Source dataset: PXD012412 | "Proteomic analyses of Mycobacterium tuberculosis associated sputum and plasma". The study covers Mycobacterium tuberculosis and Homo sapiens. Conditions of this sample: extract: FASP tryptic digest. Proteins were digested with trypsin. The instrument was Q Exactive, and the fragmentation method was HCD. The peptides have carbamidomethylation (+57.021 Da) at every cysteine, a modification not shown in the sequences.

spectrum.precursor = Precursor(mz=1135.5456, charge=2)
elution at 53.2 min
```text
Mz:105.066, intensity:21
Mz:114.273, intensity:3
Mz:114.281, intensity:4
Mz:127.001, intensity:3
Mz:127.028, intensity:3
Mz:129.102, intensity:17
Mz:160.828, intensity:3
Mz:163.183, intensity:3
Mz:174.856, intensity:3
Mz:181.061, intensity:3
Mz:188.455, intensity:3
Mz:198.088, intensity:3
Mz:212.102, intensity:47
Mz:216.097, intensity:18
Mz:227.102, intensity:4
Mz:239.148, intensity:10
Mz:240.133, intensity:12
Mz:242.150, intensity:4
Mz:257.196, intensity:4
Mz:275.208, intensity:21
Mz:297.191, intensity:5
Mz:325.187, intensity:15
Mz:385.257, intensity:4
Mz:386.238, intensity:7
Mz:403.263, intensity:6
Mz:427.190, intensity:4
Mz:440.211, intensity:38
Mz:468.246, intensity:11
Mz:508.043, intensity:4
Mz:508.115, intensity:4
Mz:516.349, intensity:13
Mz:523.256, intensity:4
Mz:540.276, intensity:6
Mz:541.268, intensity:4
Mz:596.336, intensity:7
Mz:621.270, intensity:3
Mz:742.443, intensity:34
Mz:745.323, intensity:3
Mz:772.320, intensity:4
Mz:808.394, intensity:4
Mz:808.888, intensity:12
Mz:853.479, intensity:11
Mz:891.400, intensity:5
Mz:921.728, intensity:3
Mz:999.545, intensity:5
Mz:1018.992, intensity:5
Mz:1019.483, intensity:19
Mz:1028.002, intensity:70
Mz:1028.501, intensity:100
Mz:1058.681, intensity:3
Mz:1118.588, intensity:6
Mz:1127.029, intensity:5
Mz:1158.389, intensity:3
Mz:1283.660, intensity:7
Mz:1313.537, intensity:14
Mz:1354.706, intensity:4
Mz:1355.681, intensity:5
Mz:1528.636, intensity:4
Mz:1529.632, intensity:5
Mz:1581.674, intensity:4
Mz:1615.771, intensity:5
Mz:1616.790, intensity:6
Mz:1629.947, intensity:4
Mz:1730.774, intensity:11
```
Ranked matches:
1. SQPNLDTCAFHEQPELQKK - 99%
Modified residues: only the fixed ones | Calculated monoisotopic mass: 2269.0797 Da | Mass error: -1.4 ppm | Share of listed intensity explained: 67% | Cleavages seen: 11 of 18 | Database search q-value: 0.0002 | Order not fixed by the main ion series: S1-Q2, P3-N4, T7-C8, F10-H11, E12-Q13, P14-E15
Peaks accounted for:
```text
Mz:105.066, intensity:21, ann:n/a
Mz:114.273, intensity:3, ann:n/a
Mz:114.281, intensity:4, ann:n/a
Mz:127.001, intensity:3, ann:n/a
Mz:127.028, intensity:3, ann:n/a
Mz:129.102, intensity:17, ann:y1-18
Mz:160.828, intensity:3, ann:n/a
Mz:163.183, intensity:3, ann:n/a
Mz:174.856, intensity:3, ann:n/a
Mz:181.061, intensity:3, ann:n/a
Mz:188.455, intensity:3, ann:n/a
Mz:198.088, intensity:3, ann:b2-18
Mz:212.102, intensity:47, ann:n/a
Mz:216.097, intensity:18, ann:b2
Mz:227.102, intensity:4, ann:n/a
Mz:239.148, intensity:10, ann:n/a
Mz:240.133, intensity:12, ann:n/a
Mz:242.150, intensity:4, ann:n/a
Mz:257.196, intensity:4, ann:y2-18
Mz:275.208, intensity:21, ann:y2
Mz:297.191, intensity:5, ann:n/a
Mz:325.187, intensity:15, ann:internal PNL
Mz:385.257, intensity:4, ann:y3-18
Mz:386.238, intensity:7, ann:y3-17
Mz:403.263, intensity:6, ann:y3
Mz:427.190, intensity:4, ann:b4
Mz:440.211, intensity:38, ann:internal PNLD
Mz:468.246, intensity:11, ann:internal QPEL
Mz:508.043, intensity:4, ann:n/a
Mz:508.115, intensity:4, ann:n/a
Mz:516.349, intensity:13, ann:y4
Mz:523.256, intensity:4, ann:b5-17
Mz:540.276, intensity:6, ann:b5
Mz:541.268, intensity:4, ann:n/a
Mz:596.336, intensity:7, ann:internal PELQK
Mz:621.270, intensity:3, ann:n/a
Mz:742.443, intensity:34, ann:y6
Mz:745.323, intensity:3, ann:n/a
Mz:772.320, intensity:4, ann:n/a
Mz:808.394, intensity:4, ann:y13^2
Mz:808.888, intensity:12, ann:n/a
Mz:853.479, intensity:11, ann:y7-17
Mz:891.400, intensity:5, ann:n/a
Mz:921.728, intensity:3, ann:n/a
Mz:999.545, intensity:5, ann:y8
Mz:1018.992, intensity:5, ann:y17-18^2
Mz:1019.483, intensity:19, ann:y17-17^2
Mz:1028.002, intensity:70, ann:y17^2
Mz:1028.501, intensity:100, ann:y17^2+i
Mz:1058.681, intensity:3, ann:n/a
Mz:1118.588, intensity:6, ann:y9-18
Mz:1127.029, intensity:5, ann:precursor-17^2
Mz:1158.389, intensity:3, ann:n/a
Mz:1283.660, intensity:7, ann:y10
Mz:1313.537, intensity:14, ann:n/a
Mz:1354.706, intensity:4, ann:y11
Mz:1355.681, intensity:5, ann:n/a
Mz:1528.636, intensity:4, ann:b13
Mz:1529.632, intensity:5, ann:b13+i
Mz:1581.674, intensity:4, ann:n/a
Mz:1615.771, intensity:5, ann:y13
Mz:1616.790, intensity:6, ann:n/a
Mz:1629.947, intensity:4, ann:n/a
Mz:1730.774, intensity:11, ann:n/a
```